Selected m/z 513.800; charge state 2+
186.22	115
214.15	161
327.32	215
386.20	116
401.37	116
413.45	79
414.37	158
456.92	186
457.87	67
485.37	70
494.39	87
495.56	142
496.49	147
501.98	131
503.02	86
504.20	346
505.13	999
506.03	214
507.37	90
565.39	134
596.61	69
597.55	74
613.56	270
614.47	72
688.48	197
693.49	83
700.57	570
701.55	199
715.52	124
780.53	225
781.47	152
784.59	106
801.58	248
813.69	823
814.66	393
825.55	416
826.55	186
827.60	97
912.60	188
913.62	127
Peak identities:
mz,ion
485.37,y5
700.57,y8 +SGA
813.69,y9 +I
912.60,y10 +V
456.92,y10^2
214.15,b2 +NV
327.32,b3 +I
693.49,b8-NH3
186.22,a2 or y2-H2O
414.37,b4 or y4
613.56,y7 or b7
505.13,precursor-H2O^2
701.55,y8 iso1
814.66,y9 iso1
913.62,y10 iso1
Matches: {"NVISGAAPLGK": "almost certain"}
Elemental formula: C45H79N13O14
Calculated mass: 1025.5869 Da
Bond coverage: 4 of 10
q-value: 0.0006
Observed mass: 1025.585 Da

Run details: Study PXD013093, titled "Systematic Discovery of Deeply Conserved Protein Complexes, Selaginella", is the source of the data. This one is from Selaginella moellendorffii. Experimental condition: run type: fraction series; material: green tissue; extract: native protein extract, size exclusion chromatography; fraction: SEC fraction 23. Proteolytic enzyme: trypsin. MS instrument: Orbitrap Fusion Lumos. Low-resolution MS/MS; allow 0.5 m/z on fragment masses.